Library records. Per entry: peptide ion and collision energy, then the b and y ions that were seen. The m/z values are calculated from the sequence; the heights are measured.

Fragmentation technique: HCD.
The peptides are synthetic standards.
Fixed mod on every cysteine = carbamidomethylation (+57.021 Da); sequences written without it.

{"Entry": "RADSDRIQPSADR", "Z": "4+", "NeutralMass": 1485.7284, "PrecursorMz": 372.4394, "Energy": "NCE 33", "mz": [175.119, 181.095, 228.146, 273.119, 273.138, 290.146, 337.167, 343.172, 351.170, 361.183, 376.191, 393.709, 407.712, 430.204, 448.215, 471.741, 520.268, 529.273, 563.784], "height": [42, 3, 6, 6, 3, 16, 10, 19, 100, 42, 1, 18, 32, 8, 32, 44, 1, 1, 1], "ion": ["y1", "y3^2+", "b2", "b5^2+", "y5^2+", "y2", "y6^2+", "b3", "b6^2+", "y3", "b10^3+", "y7^2+", "b7^2+", "b4", "y4", "b8^2+", "b9^2+", "y9^2+", "b10^2+"]}

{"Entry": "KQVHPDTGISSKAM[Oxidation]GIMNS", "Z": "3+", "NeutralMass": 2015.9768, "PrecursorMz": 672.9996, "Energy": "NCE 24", "mz": [106.050, 220.093, 351.133, 353.188, 432.222, 488.764, 493.288, 521.239, 532.280, 748.880, 833.933, 863.437, 899.453, 956.474, 976.521, 1041.470], "height": [9, 40, 19, 9, 10, 26, 25, 9, 9, 23, 85, 9, 100, 14, 8, 14], "ion": ["y1", "y2", "y3", "b6^2+", "b8^2+", "b9^2+", "b4", "y5", "b10^2+", "b14^2+", "b16^2+", "b8", "b17^2+", "b18^2+", "b9", "y10"]}

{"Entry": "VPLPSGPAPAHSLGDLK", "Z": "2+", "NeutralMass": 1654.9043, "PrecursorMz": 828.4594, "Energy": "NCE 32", "mz": [147.113, 197.128, 260.197, 310.213, 375.224, 407.265, 432.245, 469.259, 494.297, 512.782, 545.329, 551.319, 553.304, 556.298, 581.814, 625.330, 632.361, 673.857, 698.865, 719.409, 730.399, 755.407, 769.420, 778.925, 840.457, 937.510, 1008.547, 1024.557, 1105.600, 1111.589, 1162.621, 1249.654, 1346.706, 1396.722, 1459.790], "height": [20, 76, 36, 20, 3, 4, 8, 6, 2, 2, 5, 5, 5, 2, 17, 10, 16, 100, 12, 3, 11, 2, 10, 10, 2, 36, 4, 3, 16, 2, 14, 13, 50, 2, 9], "ion": ["y1", "b2", "y2", "b3", "y3", "b4", "y4", "y9^2+", "b5", "b11^2+", "y5", "b6", "y11^2+", "b12^2+", "y12^2+", "y13^2+", "y6", "y14^2+", "b15^2+", "b8", "y15^2+", "b16^2+", "y7", "y16^2+", "y8", "y9", "y10", "b11", "y11", "b12", "y12", "y13", "y14", "b15", "y15"]}

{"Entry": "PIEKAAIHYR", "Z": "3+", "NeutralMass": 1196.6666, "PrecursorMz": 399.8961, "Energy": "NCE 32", "mz": [175.119, 211.144, 238.124, 270.163, 294.666, 305.682, 330.185, 338.182, 340.187, 365.703, 429.751, 430.753, 475.241, 494.272, 539.319, 550.814, 588.325, 610.356, 659.362, 730.399, 858.494, 987.537], "height": [68, 20, 41, 1, 7, 3, 8, 55, 10, 9, 26, 3, 99, 13, 5, 10, 36, 7, 58, 100, 23, 7], "ion": ["y1", "b2", "y3^2+", "b5^2+", "y4^2+", "b6^2+", "y5^2+", "y2", "b3", "y6^2+", "y7^2+", "b8^2+", "y3", "y8^2+", "b5", "y9^2+", "y4", "b6", "y5", "y6", "y7", "y8"]}

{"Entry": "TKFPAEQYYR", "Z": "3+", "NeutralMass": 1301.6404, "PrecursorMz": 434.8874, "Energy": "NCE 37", "mz": [175.119, 230.150, 237.639, 251.126, 273.158, 337.679, 338.182, 377.218, 415.196, 463.722, 474.271, 501.246, 545.308, 601.304, 629.304, 674.351, 758.347, 802.409, 829.384, 926.437], "height": [100, 46, 1, 1, 1, 1, 73, 71, 1, 6, 15, 97, 17, 6, 57, 3, 28, 1, 22, 8], "ion": ["y1", "b2", "b4^2+", "y3^2+", "b5^2+", "b6^2+", "y2", "b3", "y6^2+", "y7^2+", "b4", "y3", "b5", "y9^2+", "y4", "b6", "y5", "b7", "y6", "y7"]}

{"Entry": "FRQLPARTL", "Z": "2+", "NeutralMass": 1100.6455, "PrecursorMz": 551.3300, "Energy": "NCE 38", "mz": [132.102, 233.150, 279.174, 304.177, 321.690, 389.251, 432.235, 435.259, 460.288, 477.796, 485.783, 545.319, 557.341, 642.372, 670.425, 713.409, 798.483], "height": [12, 19, 6, 34, 5, 5, 18, 35, 5, 9, 8, 54, 100, 2, 35, 31, 63], "ion": ["y1", "y2", "y5^2+", "b2", "b5^2+", "y3", "b3", "b7^2+", "y4", "y8^2+", "b8^2+", "b4", "y5", "b5", "y6", "b6", "y7"]}

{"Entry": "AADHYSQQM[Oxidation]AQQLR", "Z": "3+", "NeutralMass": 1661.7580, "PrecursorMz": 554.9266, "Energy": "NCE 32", "mz": [143.081, 175.119, 198.087, 258.108, 272.664, 288.203, 308.182, 323.135, 381.700, 387.164, 395.167, 416.262, 445.729, 451.194, 524.711, 544.320, 558.231, 560.230, 615.357, 624.259, 645.263, 688.288, 760.849, 762.393, 773.321, 796.368, 890.451, 901.380, 1048.415, 1119.452, 1247.511], "height": [8, 20, 1, 1, 2, 15, 1, 3, 4, 20, 14, 38, 2, 18, 12, 58, 19, 2, 100, 1, 18, 1, 1, 26, 26, 1, 6, 19, 2, 2, 1], "ion": ["b2", "y1", "b4^2+", "b3", "y4^2+", "y2", "y5^2+", "b6^2+", "y6^2+", "b7^2+", "b4", "y3", "y7^2+", "b8^2+", "b9^2+", "y4", "b5", "b10^2+", "y5", "b11^2+", "b6", "b12^2+", "y12^2+", "y6", "b7", "y13^2+", "y7", "b8", "b9", "b10", "b11"]}

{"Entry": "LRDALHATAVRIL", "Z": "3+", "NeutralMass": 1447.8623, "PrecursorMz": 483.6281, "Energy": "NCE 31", "mz": [132.102, 245.186, 353.703, 385.219, 389.222, 439.746, 440.772, 456.257, 475.264, 500.355, 532.832, 569.341, 571.393, 590.346, 672.440, 706.399, 743.477], "height": [17, 8, 100, 7, 31, 13, 17, 7, 8, 8, 3, 89, 32, 4, 71, 10, 69], "ion": ["y1", "y2", "b6^2+", "b3", "b7^2+", "b8^2+", "y8^2+", "b4", "b9^2+", "y4", "y10^2+", "b5", "y5", "y11^2+", "y6", "b6", "y7"]}

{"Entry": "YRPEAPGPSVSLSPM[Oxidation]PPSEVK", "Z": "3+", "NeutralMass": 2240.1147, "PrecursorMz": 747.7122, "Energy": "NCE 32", "mz": [147.113, 246.181, 309.156, 320.172, 328.684, 357.682, 375.224, 386.193, 402.202, 434.719, 450.728, 462.256, 478.235, 494.244, 527.769, 546.267, 559.309, 571.285, 617.304, 627.828, 656.361, 671.344, 714.357, 719.870, 771.378, 793.388, 803.397, 812.916, 900.450, 955.463, 961.482, 987.482, 998.478, 1054.532, 1100.566, 1141.564, 1187.598, 1254.648, 1286.666, 1341.680, 1373.698, 1585.768], "height": [5, 9, 1, 10, 4, 3, 1, 3, 3, 5, 37, 3, 9, 10, 4, 11, 7, 14, 46, 3, 100, 9, 2, 1, 33, 1, 7, 1, 57, 13, 1, 28, 1, 11, 6, 10, 9, 5, 1, 10, 1, 1], "ion": ["y1", "y2", "b5^2+", "b2", "y6^2+", "b6^2+", "y3", "b7^2+", "y7^2+", "b8^2+", "y8^2+", "y4", "b9^2+", "y9^2+", "b10^2+", "b4", "y5", "b11^2+", "b5", "b12^2+", "y6", "b13^2+", "b6", "b14^2+", "b7", "b15^2+", "y7", "y16^2+", "y8", "b9", "y19^2+", "y9", "b19^2+", "b10", "y10", "b11", "y11", "b12", "y12", "b13", "y13", "b15"]}

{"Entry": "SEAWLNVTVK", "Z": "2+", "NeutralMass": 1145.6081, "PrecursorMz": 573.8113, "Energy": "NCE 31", "mz": [147.113, 217.082, 246.181, 288.119, 347.229, 446.297, 474.198, 560.340, 673.424, 859.504, 930.541], "height": [18, 100, 5, 33, 18, 9, 6, 34, 79, 57, 79], "ion": ["y1", "b2", "y2", "b3", "y3", "y4", "b4", "y5", "y6", "y7", "y8"]}

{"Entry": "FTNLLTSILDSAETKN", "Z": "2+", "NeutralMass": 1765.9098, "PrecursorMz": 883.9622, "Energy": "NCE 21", "mz": [133.061, 249.123, 261.156, 362.203, 363.166, 476.250, 491.246, 589.334, 646.341, 649.315, 690.382, 759.904, 764.342, 777.414, 810.428, 817.935, 877.426, 890.498, 990.510, 1003.582, 1077.542, 1118.609, 1178.590, 1205.641, 1276.678, 1291.674, 1404.758, 1405.721, 1506.769, 1518.801], "height": [2, 9, 24, 32, 27, 53, 22, 53, 1, 25, 24, 6, 50, 9, 3, 12, 74, 15, 26, 15, 51, 9, 100, 4, 4, 41, 7, 14, 9, 6], "ion": ["y1", "b2", "y2", "y3", "b3", "b4", "y4", "b5", "y12^2+", "y6", "b6", "y14^2+", "y7", "b7", "y15^2+", "b15^2+", "y8", "b8", "y9", "b9", "y10", "b10", "y11", "b11", "b12", "y12", "y13", "b13", "b14", "y14"]}

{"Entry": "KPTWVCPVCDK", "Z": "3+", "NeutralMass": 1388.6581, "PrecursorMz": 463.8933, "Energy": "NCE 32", "mz": [147.113, 226.155, 262.140, 309.649, 327.203, 389.665, 422.170, 513.282, 521.239, 612.350, 618.292, 772.381, 778.322], "height": [11, 17, 12, 17, 5, 5, 64, 27, 18, 71, 100, 7, 11], "ion": ["y1", "b2", "y2", "y5^2+", "b3", "y6^2+", "y3", "b4", "y4", "b5", "y5", "b6", "y6"]}

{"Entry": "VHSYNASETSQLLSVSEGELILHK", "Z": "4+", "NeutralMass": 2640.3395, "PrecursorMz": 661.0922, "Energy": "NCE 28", "mz": [147.113, 237.135, 284.172, 301.140, 324.167, 336.659, 380.175, 397.256, 444.696, 469.769, 487.230, 495.220, 510.340, 513.285, 562.819, 585.328, 601.273, 602.765, 606.335, 623.424, 657.353, 662.877, 672.310, 719.046, 752.466, 759.342, 773.401, 783.448, 809.488, 826.965, 877.488, 888.385, 938.531, 942.010, 985.526, 989.432, 1021.044, 1025.563, 1078.066, 1124.631, 1204.523, 1211.663, 1324.747], "height": [19, 35, 22, 12, 6, 12, 15, 26, 7, 6, 7, 18, 18, 25, 20, 7, 30, 7, 61, 13, 44, 100, 67, 46, 10, 23, 20, 39, 31, 36, 44, 35, 9, 21, 7, 11, 10, 47, 15, 11, 7, 30, 11], "ion": ["y1", "b2", "y2", "b5^2+", "b3", "b6^2+", "b7^2+", "y3", "b8^2+", "y8^2+", "b4", "b9^2+", "y4", "y9^2+", "y10^2+", "y16^3+", "b5", "b11^2+", "y11^2+", "y5", "y18^3+", "y12^2+", "b6", "y20^3+", "y6", "b7", "y21^3+", "y14^2+", "y7", "y15^2+", "y16^2+", "b8", "y8", "y17^2+", "y18^2+", "b9", "y19^2+", "y9", "y20^2+", "y10", "b11", "y11", "y12"]}

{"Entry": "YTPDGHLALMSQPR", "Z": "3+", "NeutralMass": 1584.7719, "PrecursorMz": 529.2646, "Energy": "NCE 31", "mz": [175.119, 265.118, 272.172, 309.655, 400.230, 487.262, 526.787, 555.298, 612.811, 618.303, 661.338, 711.862, 731.387, 802.424, 915.508, 1109.588, 1224.615], "height": [4, 24, 9, 1, 4, 23, 8, 16, 10, 30, 100, 9, 34, 54, 29, 3, 1], "ion": ["y1", "b2", "y2", "y5^2+", "y3", "y4", "y9^2+", "y10^2+", "y11^2+", "y5", "y12^2+", "y13^2+", "y6", "y7", "y8", "y10", "y11"]}